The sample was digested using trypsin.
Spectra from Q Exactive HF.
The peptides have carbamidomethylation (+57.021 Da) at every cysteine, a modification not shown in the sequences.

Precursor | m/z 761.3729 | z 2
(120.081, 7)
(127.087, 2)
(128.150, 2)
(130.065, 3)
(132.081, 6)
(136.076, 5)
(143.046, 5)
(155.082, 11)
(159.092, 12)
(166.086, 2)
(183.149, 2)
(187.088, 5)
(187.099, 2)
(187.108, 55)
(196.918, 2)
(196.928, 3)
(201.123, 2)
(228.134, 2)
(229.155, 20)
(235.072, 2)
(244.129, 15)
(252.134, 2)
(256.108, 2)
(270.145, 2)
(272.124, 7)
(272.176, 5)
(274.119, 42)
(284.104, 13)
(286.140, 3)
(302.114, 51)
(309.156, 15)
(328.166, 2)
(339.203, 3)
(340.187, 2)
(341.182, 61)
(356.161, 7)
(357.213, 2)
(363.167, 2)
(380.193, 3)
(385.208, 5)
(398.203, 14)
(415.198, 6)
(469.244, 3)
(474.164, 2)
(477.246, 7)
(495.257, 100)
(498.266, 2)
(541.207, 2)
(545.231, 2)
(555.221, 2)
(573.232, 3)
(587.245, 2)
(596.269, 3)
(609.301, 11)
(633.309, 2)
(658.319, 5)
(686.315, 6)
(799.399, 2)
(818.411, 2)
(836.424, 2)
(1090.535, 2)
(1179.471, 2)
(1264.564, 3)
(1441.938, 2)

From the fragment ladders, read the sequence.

Converting the precursor at m/z 761.3729 (2+) to neutral mass gives 1520.731 Da.

y fragments, read from the C-terminus, starting with one water and one proton (19.018):
y2 187.108: +168.090 = a gap that may be A + P (this step gives no order)
y3 244.129: +57.021 = G
y4 341.182: +97.053 = P
y5 398.203: +57.021 = G
y6 495.257: +97.054 = P
y7 609.301: +114.044 = N
y9 836.424: +227.123 = a gap that may be A + R, or L/I + N, or Q + V (this step gives no order)
Remaining mass between the last y ion and MH+: 685.31 = an open gap

b-ion series, N-terminus onward, starting at 1.007 (a proton):
b2 302.114: +301.107 = a gap that may be D + W (this step gives no order)
b3 415.198: +113.084 = L/I
b5 587.245: +172.047 = a gap that may be D + G (this step gives no order)
b6 686.315: +99.070 = V
b7 799.399: +113.084 = L/I

Between the cleavages of b 799.399 and y 609.301, by the precursor mass: 114.05 = N

Putting the steps together: {301.107}L{172.047}VLNNPGPG{168.090}. This is not a full sequence. Any L could be I.

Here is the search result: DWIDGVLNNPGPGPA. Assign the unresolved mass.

301.107: DW, 301.106 by calculation
172.047: DG, 172.048 by calculation
168.090: PA, 168.090 by calculation
Whole peptide: calculated 1520.726 Da, measured 1520.731.

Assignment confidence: near certain
Peak annotations: 127.087 (internal PG-CO); 155.082 (internal PG); 159.092 (Imm-W); 187.108 (y2); 228.134 (internal LN); 244.129 (y3); 252.134 (internal PGP); 272.124 (internal DGV); 274.119 (a2); 284.104 (b2-H2O); 286.140 (internal IDG); 302.114 (b2); 309.156 (internal PGPG); 341.182 (y4); 385.208 (internal IDGV); 398.203 (y5); 415.198 (b3); 495.257 (y6); 587.245 (b5); 609.301 (y7); 658.319 (a6); 686.315 (b6); 799.399 (b7); 836.424 (y9)